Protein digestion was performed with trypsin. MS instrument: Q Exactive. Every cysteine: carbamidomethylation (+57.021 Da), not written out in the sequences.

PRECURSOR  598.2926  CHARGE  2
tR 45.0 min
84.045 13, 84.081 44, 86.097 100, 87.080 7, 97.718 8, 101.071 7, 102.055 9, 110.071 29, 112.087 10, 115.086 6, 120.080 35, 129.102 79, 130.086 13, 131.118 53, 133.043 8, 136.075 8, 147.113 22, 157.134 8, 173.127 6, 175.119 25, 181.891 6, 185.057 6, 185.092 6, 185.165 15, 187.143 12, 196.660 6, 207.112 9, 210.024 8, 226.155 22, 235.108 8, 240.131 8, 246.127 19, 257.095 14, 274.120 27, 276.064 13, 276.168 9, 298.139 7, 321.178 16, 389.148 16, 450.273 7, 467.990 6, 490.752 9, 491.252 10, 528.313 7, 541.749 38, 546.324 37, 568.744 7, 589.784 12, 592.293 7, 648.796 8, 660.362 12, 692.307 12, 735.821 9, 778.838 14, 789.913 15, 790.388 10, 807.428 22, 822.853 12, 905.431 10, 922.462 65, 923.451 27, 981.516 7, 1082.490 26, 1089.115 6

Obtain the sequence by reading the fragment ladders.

The precursor at m/z 598.2926, charge 2+, has a neutral mass of 1194.571 Da.

For the y series, read from the C-terminus and start from water plus a proton (19.018):
y1 147.113: +128.095 = K
y3 321.178: +174.065 = perhaps S + S
y5 546.324: +225.146 = tentatively K + P, order unknown
y6 660.362: +114.038 = N
y7 807.428: +147.066 = F
y8 922.462: +115.034 = D
y9 1082.490: +160.028 = C(+57.02)
The last y ion falls 113.09 short of MH+, which corresponds to L/I

Starting from a proton (1.007), the b series reads from the N-terminus:
b2 274.120: +273.113 = tentatively C(+57.02) + L/I, or S + W, order unknown
b3 389.148: +115.028 = D

From these steps alone: LCDFN<225.146><174.065>K. Leu and Ile weigh the same, so both are written L.

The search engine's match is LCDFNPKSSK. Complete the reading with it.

225.146 Da is PK, whose residues add up to 225.148.
174.065 Da is SS, whose residues add up to 174.064.
Total: 1194.570 Da calculated, 1194.571 Da from the precursor.

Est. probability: 0.99
Annotation: 84.081 (immonium K-NH3); 86.097 (immonium L/I); 120.080 (immonium F); 129.102 (y1-H2O); 130.086 (y1-NH3); 133.043 (immonium C(cam)); 147.113 (y1); 226.155 (int. PK); 246.127 (a2); 274.120 (b2); 276.064 (int. CD); 321.178 (y3); 389.148 (b3); 528.313 (y5-H2O); 541.749 (y9++); 546.324 (y5); 589.784 (p-NH3++); 660.362 (y6); 807.428 (y7); 905.431 (y8-NH3); 922.462 (y8); 1082.490 (y9)